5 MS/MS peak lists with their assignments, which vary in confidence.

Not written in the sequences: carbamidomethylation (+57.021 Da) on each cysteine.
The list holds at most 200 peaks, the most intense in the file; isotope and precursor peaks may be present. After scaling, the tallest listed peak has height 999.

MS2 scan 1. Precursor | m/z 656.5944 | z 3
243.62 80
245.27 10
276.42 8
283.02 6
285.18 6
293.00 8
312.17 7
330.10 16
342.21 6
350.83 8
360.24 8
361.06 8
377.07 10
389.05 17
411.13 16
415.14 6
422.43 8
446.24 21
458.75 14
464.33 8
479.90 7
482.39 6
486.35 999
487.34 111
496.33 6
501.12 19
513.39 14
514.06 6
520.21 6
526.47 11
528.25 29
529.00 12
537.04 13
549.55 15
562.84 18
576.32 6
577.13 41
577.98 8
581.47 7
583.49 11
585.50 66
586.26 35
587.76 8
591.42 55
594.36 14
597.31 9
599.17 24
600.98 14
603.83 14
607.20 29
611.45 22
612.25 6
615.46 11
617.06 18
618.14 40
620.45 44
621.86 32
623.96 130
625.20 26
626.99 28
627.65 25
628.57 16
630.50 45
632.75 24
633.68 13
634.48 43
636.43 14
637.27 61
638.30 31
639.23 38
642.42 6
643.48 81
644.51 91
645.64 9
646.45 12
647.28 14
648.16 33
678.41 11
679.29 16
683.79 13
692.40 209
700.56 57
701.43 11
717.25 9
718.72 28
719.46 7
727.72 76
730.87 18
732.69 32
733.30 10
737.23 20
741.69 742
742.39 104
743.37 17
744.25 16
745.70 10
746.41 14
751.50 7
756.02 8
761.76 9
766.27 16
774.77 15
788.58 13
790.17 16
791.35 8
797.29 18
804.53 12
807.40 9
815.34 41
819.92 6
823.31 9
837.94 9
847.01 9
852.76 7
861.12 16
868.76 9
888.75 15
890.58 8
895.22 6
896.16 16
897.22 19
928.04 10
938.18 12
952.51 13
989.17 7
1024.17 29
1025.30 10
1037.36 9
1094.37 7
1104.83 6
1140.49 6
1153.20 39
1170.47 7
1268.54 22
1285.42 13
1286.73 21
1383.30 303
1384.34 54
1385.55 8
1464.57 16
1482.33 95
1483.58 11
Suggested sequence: FAQVS[Phospho]S[Phospho]DEEDDVPITR, confident, 99%
Chemical formula: C76H120N20O37P2
Bonds covered: 5 of 15
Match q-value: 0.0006
Peak identities: y4^2 = 243.62, b4 = 446.24, y4 = 486.35, y4 isotope = 487.34, b9^2 = 577.13, precursor-H3PO4^3 = 623.96, b11-H3PO4^2 = 643.48, b11^2 = 692.40, b12-H2O^2 = 732.69, b12^2 = 741.69, y7 = 815.34, b8 = 1024.17, b8 isotope = 1025.30, b9 = 1153.20, b11 = 1383.30, b12 = 1482.33

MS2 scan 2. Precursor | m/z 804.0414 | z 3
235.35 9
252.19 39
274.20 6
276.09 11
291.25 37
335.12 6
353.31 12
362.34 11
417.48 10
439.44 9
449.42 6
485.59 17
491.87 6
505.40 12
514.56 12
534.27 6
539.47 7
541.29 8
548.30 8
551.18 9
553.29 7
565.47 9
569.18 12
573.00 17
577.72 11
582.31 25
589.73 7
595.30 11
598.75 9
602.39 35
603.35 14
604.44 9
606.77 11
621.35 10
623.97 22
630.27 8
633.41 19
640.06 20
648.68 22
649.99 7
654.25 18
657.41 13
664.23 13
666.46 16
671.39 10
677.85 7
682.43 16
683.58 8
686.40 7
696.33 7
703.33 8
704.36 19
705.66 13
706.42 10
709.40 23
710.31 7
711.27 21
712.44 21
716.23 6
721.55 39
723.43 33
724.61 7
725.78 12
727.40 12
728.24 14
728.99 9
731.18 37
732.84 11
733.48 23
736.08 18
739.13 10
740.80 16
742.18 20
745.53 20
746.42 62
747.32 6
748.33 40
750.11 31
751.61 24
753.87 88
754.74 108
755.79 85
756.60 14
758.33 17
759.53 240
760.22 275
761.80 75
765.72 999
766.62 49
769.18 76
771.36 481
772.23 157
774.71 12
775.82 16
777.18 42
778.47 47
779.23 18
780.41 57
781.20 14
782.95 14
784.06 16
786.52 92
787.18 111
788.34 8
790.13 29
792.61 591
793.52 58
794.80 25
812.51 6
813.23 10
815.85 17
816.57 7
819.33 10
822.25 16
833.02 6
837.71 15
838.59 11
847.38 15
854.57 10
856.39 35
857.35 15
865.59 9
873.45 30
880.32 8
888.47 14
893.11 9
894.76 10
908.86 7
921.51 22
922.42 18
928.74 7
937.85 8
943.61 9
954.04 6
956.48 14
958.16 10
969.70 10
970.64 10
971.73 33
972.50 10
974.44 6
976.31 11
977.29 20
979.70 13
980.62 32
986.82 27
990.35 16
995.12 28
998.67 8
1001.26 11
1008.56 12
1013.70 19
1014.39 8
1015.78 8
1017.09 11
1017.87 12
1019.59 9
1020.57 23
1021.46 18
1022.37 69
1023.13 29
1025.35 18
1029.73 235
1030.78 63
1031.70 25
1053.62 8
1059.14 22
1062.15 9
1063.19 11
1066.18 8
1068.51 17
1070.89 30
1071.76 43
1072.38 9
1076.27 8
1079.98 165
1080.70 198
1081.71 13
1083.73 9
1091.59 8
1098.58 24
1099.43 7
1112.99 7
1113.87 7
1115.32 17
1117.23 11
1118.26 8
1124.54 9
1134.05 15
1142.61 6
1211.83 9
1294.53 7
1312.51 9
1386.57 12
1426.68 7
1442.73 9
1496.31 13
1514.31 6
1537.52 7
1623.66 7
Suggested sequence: NHTSEIQSQSSLEISS[Phospho]PTKEK, leaning, 80% / NHTSEIQSQSSLEIS[Phospho]SPTKEK, doubtful, 5% / NHTSEIQSQSSLELS[Phospho]SPTKEK, doubtful, 5%
Peak identities, taking the likeliest candidate: b2 = 252.19, y5 = 602.39, y5 isotope = 603.35, b13^2 = 721.55, y20-H2O^3 = 760.22, precursor-H3PO4^3 = 771.36, y16^2 = 921.51, y18-H3PO4^2 = 980.62, b18-H2O^2 = 995.12, y18-H2O^2 = 1020.57, y18^2 = 1029.73, b19-H2O^2 = 1059.14, y19^2 = 1079.98, y9 = 1098.58, y9 isotope = 1099.43

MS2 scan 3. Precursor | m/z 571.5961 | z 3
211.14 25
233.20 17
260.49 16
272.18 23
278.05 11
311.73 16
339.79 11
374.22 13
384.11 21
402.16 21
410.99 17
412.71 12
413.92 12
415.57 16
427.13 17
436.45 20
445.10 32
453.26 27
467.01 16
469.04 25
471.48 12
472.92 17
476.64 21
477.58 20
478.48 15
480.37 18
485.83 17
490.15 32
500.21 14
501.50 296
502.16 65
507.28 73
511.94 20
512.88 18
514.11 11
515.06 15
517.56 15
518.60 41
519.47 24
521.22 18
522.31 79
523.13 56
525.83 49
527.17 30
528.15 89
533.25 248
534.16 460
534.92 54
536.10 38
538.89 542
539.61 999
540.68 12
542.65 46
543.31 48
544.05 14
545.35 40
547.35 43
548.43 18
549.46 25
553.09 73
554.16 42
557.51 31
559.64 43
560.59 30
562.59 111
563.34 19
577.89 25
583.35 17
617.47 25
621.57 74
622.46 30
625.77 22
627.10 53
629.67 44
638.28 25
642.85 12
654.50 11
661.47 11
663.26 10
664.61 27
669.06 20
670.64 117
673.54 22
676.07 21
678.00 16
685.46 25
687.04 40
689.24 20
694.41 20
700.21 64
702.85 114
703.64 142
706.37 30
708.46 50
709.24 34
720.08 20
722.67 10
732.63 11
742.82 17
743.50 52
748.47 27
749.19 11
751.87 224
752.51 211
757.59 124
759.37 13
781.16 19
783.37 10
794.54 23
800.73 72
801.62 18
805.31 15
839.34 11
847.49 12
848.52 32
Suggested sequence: LPYSSDVNQS[Phospho]PNRR, leaning, 75% / LPYSS[Phospho]DVNQSPNRR, doubtful, 20%
The fragments leave the site open.
Peak identities, taking the likeliest candidate: b2 = 211.14, y13-H3PO4^3 or y12^3 = 501.50, y13-H2O^3 = 528.15, y13^3 = 534.16, precursor-H3PO4^3 = 538.89, y11^2 = 670.64, y12-H3PO4^2 = 702.85, y12^2 = 751.87

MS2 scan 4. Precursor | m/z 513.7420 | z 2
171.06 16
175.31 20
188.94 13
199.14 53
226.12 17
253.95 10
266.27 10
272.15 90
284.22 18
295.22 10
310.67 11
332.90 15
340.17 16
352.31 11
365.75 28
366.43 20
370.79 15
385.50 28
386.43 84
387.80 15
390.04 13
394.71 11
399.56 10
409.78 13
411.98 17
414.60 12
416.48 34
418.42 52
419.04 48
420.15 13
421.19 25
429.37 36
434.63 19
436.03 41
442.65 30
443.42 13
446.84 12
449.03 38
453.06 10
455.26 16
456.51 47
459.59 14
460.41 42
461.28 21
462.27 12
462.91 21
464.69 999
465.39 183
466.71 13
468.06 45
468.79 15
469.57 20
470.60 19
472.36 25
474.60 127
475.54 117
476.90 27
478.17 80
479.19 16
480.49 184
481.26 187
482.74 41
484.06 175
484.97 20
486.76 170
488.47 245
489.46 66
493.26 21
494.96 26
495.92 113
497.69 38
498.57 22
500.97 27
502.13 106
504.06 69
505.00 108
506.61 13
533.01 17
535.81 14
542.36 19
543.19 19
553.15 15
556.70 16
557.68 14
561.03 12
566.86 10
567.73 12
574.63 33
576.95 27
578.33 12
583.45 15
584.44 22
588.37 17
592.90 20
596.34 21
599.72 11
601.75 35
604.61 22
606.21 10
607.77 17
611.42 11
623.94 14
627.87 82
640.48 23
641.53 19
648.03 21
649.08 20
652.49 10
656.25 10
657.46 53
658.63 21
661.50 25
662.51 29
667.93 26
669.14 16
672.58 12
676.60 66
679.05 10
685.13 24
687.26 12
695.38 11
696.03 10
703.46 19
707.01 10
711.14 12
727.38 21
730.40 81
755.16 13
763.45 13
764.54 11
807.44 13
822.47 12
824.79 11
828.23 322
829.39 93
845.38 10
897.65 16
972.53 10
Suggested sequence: VVS[Phospho]FQNPR, confident, 98%
Chemical formula: C42H68N13O15P
Bonds covered: 3 of 7
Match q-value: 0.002
Peak identities: b2 = 199.14, y2 = 272.15, y3 = 386.43, precursor-H3PO4^2 = 464.69, precursor-H2O^2 = 505.00, b6-H3PO4 = 657.46, b6-H3PO4 isotope = 658.63, y6-H3PO4 = 730.40, y6 = 828.23

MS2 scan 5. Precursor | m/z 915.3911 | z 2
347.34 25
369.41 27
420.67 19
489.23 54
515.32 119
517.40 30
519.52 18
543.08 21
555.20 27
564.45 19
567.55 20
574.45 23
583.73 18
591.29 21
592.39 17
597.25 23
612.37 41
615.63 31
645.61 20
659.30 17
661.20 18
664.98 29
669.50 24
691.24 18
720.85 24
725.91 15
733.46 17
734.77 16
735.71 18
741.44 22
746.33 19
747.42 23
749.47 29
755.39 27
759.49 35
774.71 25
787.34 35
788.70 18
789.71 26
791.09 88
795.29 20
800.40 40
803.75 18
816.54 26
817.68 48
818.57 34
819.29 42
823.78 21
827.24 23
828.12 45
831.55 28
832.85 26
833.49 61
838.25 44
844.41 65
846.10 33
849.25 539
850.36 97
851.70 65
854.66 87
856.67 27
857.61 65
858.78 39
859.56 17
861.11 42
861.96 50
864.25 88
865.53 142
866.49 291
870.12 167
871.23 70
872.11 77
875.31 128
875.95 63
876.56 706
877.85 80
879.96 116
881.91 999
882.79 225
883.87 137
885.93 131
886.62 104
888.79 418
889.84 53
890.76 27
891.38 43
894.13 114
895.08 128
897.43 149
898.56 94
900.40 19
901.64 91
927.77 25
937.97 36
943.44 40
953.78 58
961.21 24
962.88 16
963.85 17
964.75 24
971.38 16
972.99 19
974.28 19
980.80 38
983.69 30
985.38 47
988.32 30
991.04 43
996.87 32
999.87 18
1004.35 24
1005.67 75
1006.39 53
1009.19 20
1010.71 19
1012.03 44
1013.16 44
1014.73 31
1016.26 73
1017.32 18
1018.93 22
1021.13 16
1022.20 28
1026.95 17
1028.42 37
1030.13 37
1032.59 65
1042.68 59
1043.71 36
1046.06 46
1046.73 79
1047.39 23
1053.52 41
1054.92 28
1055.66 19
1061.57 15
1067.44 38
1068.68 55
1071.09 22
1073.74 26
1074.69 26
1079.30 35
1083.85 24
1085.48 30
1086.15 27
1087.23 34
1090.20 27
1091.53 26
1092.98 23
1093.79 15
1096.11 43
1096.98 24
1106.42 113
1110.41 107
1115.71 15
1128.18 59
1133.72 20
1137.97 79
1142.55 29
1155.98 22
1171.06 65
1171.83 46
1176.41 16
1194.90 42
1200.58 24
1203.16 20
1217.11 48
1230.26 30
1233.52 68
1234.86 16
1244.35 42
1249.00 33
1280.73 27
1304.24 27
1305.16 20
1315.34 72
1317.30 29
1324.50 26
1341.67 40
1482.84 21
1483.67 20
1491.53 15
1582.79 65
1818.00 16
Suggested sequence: [Acetyl]-SSSNACAS[Phospho]PSPFPAVTK, leaning, 75% / [Acetyl]-SSSNACASPS[Phospho]PFPAVTK, doubtful, 5% / [Acetyl]-S[Phospho]SSNACASPSPFPAVTK, doubtful, 5%
The fragments leave the site open.
Peak identities, taking the likeliest candidate: y3 = 347.34, b5 = 489.23, y5 = 515.32, y7-H2O = 741.44, y7 = 759.49, precursor-H3PO4^2 = 866.49, b8-NH3 = 870.12, b8-NH3 isotope = 871.23, y9 = 943.44, y10 = 1110.41, b12 = 1315.34, y12 = 1341.67

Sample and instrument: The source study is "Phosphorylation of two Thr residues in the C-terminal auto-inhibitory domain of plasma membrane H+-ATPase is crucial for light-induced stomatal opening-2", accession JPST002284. The biological material was derived from Arabidopsis thaliana. Guard cell protoplasts, TCA precipitation, urea lysis, reduction/alkylation, Lys-C/trypsin digestion, HAMMOC titania phosphopeptide enrichment, nanoLC C18 (80 min gradient), LTQ-Orbitrap DDA. Proteolysis was carried out with trypsin. Acquisition was done on LTQ Orbitrap. Fragment m/z values are accurate only to about 0.5.